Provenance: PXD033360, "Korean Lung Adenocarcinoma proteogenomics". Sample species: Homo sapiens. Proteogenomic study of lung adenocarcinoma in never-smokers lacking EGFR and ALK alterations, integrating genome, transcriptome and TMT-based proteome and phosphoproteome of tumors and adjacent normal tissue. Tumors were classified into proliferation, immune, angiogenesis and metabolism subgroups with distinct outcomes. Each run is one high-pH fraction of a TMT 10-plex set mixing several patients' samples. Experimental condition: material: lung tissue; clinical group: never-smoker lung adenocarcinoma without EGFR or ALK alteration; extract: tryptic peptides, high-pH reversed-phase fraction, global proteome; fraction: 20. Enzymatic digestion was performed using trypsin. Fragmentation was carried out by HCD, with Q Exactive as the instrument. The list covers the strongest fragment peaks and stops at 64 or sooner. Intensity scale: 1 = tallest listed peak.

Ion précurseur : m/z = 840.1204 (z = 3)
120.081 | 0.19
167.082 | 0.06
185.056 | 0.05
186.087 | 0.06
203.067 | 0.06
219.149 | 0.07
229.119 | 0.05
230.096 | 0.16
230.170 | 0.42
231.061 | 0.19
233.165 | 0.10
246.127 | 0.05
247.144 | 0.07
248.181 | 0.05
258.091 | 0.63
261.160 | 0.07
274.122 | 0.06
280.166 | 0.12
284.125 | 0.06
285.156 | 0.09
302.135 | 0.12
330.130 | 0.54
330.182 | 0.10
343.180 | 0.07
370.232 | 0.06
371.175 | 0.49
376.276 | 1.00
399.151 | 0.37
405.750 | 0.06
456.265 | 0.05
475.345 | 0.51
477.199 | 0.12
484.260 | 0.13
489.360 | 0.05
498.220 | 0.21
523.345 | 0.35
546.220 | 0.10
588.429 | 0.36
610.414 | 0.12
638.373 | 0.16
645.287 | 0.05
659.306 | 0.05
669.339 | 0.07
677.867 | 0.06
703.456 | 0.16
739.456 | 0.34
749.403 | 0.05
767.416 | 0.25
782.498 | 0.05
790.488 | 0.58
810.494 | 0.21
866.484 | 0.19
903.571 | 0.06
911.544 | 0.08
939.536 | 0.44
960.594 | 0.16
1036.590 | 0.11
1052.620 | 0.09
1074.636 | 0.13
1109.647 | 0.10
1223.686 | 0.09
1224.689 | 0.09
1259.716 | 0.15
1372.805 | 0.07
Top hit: DDVFLSVPC(cam)ILGQNGISDLVK(tmt)
Confidence: almost certain, 99%
Theoretical neutral mass: 2517.3352 Da
Intensity explained: 50%
Backbone bonds with an ion: 13 of 20
Source protein: L-lactate dehydrogenase A chain (LDHA, P00338)
Position in protein: 285-305
Species: Homo sapiens
Precursor neutral mass: 2517.339 Da
Peak labels: y1 +K(tmt) at 376.276, y2 +V at 475.345, y3 +L at 588.429, y4 +D at 703.456, y5 +S at 790.488, y6 +I at 903.571, y7 +G at 960.594, y8 +N at 1074.636, y10 +GQ at 1259.716, y11 +L at 1372.805, b2 +DD at 231.061, b3 +V at 330.130, b4 +F at 477.199, b6-H2O at 659.306, a2 at 203.067, a3 at 302.135, NGI internal at 285.156, PC(cam)I internal at 371.175, PC(cam)IL internal at 484.260, PC(cam)ILGQ internal at 669.339, immonium F at 120.081, intact tag at 230.170